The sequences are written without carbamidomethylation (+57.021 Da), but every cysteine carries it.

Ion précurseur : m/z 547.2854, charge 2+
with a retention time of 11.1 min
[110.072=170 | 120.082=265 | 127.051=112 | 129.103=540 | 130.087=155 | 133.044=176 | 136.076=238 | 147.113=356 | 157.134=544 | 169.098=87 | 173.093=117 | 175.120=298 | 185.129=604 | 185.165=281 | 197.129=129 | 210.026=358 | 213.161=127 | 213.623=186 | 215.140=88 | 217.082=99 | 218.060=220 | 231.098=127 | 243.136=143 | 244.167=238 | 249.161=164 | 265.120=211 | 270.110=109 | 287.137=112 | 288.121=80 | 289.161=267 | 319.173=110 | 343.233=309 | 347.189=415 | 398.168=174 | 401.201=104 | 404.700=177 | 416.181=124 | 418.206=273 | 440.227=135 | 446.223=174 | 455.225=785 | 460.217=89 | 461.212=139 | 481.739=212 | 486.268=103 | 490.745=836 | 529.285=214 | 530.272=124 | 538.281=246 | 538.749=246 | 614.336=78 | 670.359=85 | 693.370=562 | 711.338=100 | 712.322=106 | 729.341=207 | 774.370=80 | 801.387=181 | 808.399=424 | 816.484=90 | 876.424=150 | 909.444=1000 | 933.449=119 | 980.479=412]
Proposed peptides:
* IATDFKENR: high
Calculated mass: 1092.5564 Da | Precursor mass error: -0.1 ppm | Bond coverage: 7 of 8 | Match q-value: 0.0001 | Protein's organism: Danio rerio | Neutral mass: 1092.556 Da
Peak annotations: 909.444 y7, 490.745 y8^2, 455.225 y7^2, 185.129 b2, 693.370 y5, 157.134 a2, 808.399 y6, 347.189 y5^2, 980.479 y8, 175.120 y1, 418.206 y3, 289.161 y2, 120.082 imm F, 538.281 precursor-H2O^2, 481.739 y8-H2O^2, 404.700 y6^2, 446.223 y7-H2O^2, 173.093 internal AT, 270.110 internal ATD-H2O, 401.201 b4, 217.082 internal TD, 288.121 internal ATD

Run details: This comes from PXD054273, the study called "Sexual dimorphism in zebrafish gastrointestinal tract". Source organism: Danio rerio. Conditions of this sample: material: gastrointestinal tract. The sample was digested using trypsin. Fragmentation by HCD; spectra measured on Q Exactive HF.